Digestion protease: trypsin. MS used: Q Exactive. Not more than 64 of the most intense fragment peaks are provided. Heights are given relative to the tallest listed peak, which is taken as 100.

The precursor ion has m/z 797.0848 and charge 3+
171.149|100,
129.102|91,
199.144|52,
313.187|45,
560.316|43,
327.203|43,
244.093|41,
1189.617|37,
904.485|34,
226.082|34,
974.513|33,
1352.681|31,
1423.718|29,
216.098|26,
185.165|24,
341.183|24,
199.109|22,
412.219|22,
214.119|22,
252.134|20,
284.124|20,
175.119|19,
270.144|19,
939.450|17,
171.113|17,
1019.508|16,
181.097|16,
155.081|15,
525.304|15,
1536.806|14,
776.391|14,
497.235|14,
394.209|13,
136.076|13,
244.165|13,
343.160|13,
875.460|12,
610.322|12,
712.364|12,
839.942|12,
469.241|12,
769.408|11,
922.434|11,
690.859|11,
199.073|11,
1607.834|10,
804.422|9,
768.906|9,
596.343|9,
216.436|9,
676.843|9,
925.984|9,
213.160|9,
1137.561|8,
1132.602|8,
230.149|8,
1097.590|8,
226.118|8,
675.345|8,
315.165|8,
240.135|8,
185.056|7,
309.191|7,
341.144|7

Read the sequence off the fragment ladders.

From precursor m/z 797.0848 and charge 3+, the neutral mass comes to 2388.233 Da.

y ladder from the C-terminus, baseline water + proton = 19.018:
y1 175.119: +156.101 = R
y ion 560.316: +385.197 = residues left unassigned
y ion 675.345: +115.029 = D
y ion 776.391: +101.046 = T
y ion 904.485: +128.094 = K
y ion 1019.508: +115.023 = D
y ion 1132.602: +113.094 = L/I
y ion 1189.617: +57.015 = G
y ion 1352.681: +163.064 = Y
y ion 1423.718: +71.037 = A
y ion 1536.806: +113.088 = L/I
y ion 1607.834: +71.028 = A
Spacing between the final y ion and MH+: 781.41 = residues left unassigned

b ions: N-terminus first, starting mass one proton (1.007):
b2 199.144: +198.137 = tentatively V + V
b3 313.187: +114.043 = N

Given the precursor mass, the b ion at 313.187 and the y ion at 1607.834 break bonds that are 469.23 apart: residues left unassigned

These singly charged ions give only part of the sequence: <gap 198.137>N<gap 469.23>ALAYGLDKTD<gap 385.197>R. L stands for leucine or isoleucine, which have the same mass.

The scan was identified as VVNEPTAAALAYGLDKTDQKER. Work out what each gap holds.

VV weighs 198.137, for the gap of 198.137.
EPTAA weighs 469.217, for the gap of 469.23.
QKE weighs 385.196, for the gap of 385.197.
The whole peptide comes to 2388.229 Da, against 2388.233 measured.

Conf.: near certain
Interpreted peaks: 136.076 [imm Y], 171.113 [internal GL], 171.149 [a2], 175.119 [y1], 181.097 [internal PT-H2O], 199.109 [internal PT], 199.144 [b2], 214.119 [internal VN], 216.098 [internal NE-CO], 226.082 [internal NE-H2O], 230.149 [internal KT], 244.093 [internal NE], 252.134 [internal PTA-H2O], 270.144 [internal PTA], 313.187 [b3], 315.165 [internal TAAA], 327.203 [internal AAAL], 341.144 [internal NEP], 341.183 [internal PTAA], 343.160 [internal VNE], 412.219 [internal PTAAA], 525.304 [internal PTAAAL], 560.316 [y4], 675.345 [y5], 676.843 [y11++], 712.364 [y12++], 768.906 [y13++], 769.408 [y13++ isotope], 776.391 [y6], 804.422 [y14++], 839.942 [y15++], 875.460 [y16++], 904.485 [y7], 925.984 [y17++], 974.513 [y18++], 1019.508 [y8], 1132.602 [y9], 1189.617 [y10], 1352.681 [y11], 1423.718 [y12], 1536.806 [y13], 1607.834 [y14]